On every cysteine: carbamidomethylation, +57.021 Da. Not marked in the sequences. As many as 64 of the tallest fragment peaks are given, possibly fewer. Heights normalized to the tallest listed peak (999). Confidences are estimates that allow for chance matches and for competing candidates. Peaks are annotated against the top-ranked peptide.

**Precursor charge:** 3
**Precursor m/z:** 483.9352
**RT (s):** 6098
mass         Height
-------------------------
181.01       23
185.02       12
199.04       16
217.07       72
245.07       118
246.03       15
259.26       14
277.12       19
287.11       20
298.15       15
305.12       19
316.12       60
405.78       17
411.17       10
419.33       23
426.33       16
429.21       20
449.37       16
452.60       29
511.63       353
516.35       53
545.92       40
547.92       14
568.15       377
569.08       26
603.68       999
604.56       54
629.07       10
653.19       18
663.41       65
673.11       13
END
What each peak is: y8++ at 511.63, y9++ +L at 568.15, y10++ +A at 603.68, b2+ +DE at 245.07, b3+ +A at 316.12, b4+ +L at 429.21, a2+ at 217.07
Matches:
- DEALAVYMLRRL, probable, 90%
Modifications: none
Intensity explained: 78%
Bond coverage: 3 of 11
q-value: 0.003
Protein match: MYG1 protein C694.04c (SPAC694.04c, Q9P7T6)
Taxon: Schizosaccharomyces pombe
Measured neutral mass: 1448.784 Da

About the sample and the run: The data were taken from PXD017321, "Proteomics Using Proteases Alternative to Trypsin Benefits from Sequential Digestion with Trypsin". The sample is from Schizosaccharomyces pombe OY26. Sample details: strain: oy26; material: whole cell lysate; extract: in-gel digest with AspN. Proteolysis: Asp-N. Instrument and fragmentation method: LTQ Orbitrap Elite, CID. Fragment tolerance: 0.5 m/z.